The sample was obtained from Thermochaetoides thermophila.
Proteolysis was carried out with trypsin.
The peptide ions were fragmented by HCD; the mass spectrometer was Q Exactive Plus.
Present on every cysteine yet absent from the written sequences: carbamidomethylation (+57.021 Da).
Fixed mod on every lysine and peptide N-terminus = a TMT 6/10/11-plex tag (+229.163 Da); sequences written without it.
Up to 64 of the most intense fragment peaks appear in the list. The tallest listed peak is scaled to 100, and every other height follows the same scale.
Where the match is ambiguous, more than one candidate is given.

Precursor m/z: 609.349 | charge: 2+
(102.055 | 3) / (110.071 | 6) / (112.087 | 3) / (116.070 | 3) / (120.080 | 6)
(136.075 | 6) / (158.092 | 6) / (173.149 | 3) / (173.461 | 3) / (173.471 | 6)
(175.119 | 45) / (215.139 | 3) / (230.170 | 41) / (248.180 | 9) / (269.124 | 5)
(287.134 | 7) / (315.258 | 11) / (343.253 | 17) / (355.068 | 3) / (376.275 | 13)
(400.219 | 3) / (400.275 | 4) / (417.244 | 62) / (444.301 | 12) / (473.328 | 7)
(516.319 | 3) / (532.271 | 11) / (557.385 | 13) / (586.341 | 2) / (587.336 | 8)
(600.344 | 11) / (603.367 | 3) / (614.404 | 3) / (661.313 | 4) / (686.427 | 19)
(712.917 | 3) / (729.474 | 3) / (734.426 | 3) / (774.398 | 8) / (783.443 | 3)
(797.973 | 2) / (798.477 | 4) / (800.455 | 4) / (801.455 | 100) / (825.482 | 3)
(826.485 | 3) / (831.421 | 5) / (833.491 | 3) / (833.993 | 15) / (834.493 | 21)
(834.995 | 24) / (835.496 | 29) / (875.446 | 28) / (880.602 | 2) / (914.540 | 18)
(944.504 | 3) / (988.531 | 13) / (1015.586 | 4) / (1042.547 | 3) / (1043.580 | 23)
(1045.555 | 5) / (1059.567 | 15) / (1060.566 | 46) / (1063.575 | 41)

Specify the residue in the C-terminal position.
Residue: arginine (R).

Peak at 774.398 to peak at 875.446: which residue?
Gap of 101.048 observed, consistent with residue mass 101.048 for threonine (T).

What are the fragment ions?
801.46 [b5+]; 417.24 [y3+]; 175.12 [y1+]; 230.17 [whole tag]; 875.45 [y7+]; 1043.58 [b7+]; 686.43 [b4+]; 914.54 [b6+]; 343.25 [b1+]; 557.39 [b3+]; 444.30 [b2+]; 532.27 [y4+]; 315.26 [a1+]; 600.34 [p-H2O++]; 774.40 [y6+]; 287.13 [y2-NH3+]; 158.09 [y1-NH3+]; 661.31 [y5+]; 1015.59 [a7+]; 783.44 [b5-H2O+]; 112.09 [imm R-NH3]; 400.22 [y3-NH3+]; 215.14 [int. TL]; 102.06 [imm E]

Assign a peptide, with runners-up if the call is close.
#1 LTLEDLER | near certain, 99%

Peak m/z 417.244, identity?
m/z 417.244, ion y3+, the last 3 residues (LER), charge 1+.

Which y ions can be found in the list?
y1, y3, y4, y5, y6 and y7.